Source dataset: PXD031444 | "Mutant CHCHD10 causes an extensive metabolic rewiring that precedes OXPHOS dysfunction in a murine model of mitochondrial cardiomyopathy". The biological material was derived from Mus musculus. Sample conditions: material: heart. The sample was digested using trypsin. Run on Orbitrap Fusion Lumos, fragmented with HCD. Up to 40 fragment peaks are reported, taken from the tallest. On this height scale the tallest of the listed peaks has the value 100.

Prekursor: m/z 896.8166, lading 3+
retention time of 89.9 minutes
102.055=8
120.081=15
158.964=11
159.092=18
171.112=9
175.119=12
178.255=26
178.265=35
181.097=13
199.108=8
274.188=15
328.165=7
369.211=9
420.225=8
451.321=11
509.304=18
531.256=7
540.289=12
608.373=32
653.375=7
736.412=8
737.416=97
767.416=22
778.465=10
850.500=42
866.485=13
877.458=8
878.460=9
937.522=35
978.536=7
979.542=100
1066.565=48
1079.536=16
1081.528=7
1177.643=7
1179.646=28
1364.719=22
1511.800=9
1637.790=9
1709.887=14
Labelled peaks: 102.055 [imm. E]; 120.081 [imm. F]; 171.112 [int AV]; 175.119 [y1]; 181.097 [int PT-H2O]; 199.108 [int PT]; 274.188 [y2]; 509.304 [b2]; 531.256 [int PTFGQ]; 540.289 [y4]; 608.373 [b3]; 653.375 [y5]; 737.416 [b4]; 767.416 [y6]; 850.500 [b5]; 866.485 [y7]; 937.522 [y8]; 979.542 [b6]; 1066.565 [y9]; 1177.643 [b8]; 1179.646 [y10]; 1364.719 [y12]; 1511.800 [y13]; 1709.887 [y15]
Likeliest peptide: (tmtpro)-GFVEIEPTFGQLEAVNLHEVR 0.99
Formula: C116[13C]7H191N29[15N]2O36 | Calculated mass: 2687.4244 Da | Mass error: +1.3 ppm | Share of listed intensity explained: 75% | Bonds covered: 16 of 20 | From protein: Platelet-derived growth factor receptor alpha (Pdgfra, P26618)